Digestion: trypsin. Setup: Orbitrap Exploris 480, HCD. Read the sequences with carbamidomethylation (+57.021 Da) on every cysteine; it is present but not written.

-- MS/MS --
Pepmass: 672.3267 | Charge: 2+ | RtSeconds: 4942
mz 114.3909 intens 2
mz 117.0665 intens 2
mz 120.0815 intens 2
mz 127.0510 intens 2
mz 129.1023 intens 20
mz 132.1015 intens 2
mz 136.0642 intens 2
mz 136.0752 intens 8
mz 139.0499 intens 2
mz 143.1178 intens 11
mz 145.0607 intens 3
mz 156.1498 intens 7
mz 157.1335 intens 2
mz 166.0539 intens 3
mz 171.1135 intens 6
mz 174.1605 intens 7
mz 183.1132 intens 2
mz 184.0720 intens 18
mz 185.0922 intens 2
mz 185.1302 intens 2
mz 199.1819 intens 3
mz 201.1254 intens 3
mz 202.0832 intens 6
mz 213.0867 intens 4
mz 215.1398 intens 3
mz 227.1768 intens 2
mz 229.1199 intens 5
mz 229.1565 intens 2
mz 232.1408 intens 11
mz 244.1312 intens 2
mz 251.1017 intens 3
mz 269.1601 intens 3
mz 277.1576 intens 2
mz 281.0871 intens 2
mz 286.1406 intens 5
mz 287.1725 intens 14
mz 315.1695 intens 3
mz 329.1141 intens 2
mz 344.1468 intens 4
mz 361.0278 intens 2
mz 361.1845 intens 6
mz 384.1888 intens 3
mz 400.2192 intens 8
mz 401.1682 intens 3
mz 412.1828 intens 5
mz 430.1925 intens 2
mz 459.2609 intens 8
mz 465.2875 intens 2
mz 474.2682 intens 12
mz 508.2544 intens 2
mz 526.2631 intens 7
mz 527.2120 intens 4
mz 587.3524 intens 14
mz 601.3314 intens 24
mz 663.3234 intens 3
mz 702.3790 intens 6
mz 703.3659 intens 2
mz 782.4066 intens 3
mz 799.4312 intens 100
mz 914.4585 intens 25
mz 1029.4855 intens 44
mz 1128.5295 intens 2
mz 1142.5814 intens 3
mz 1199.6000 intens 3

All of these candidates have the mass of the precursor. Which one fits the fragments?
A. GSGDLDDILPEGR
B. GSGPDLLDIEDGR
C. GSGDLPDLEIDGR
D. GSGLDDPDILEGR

D, sequence GSGLDDPDILEGR.

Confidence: near certain
Ions assigned:
mz,ion
117.0665,a2
127.0510,b2-H2O
143.1178,GL-CO internal
145.0607,b2
171.1135,GL internal
184.0720,b3-H2O
185.0922,DP-CO internal
199.1819,IL-CO internal
201.1254,LD-CO internal
202.0832,b3
213.0867,DP internal
227.1768,IL internal
229.1199,LD internal
232.1408,y2
286.1406,GLD internal
287.1725,a4
315.1695,b4
344.1468,LDD internal
361.1845,y3
400.2192,y7^2+
401.1682,GLDD internal
412.1828,b5-H2O
430.1925,b5
474.2682,y4
527.2120,b6-H2O
587.3524,y5
663.3234,precursor-H2O^2+
702.3790,y6
782.4066,y7-NH3
799.4312,y7
914.4585,y8
1029.4855,y9
1142.5814,y10
1199.6000,y11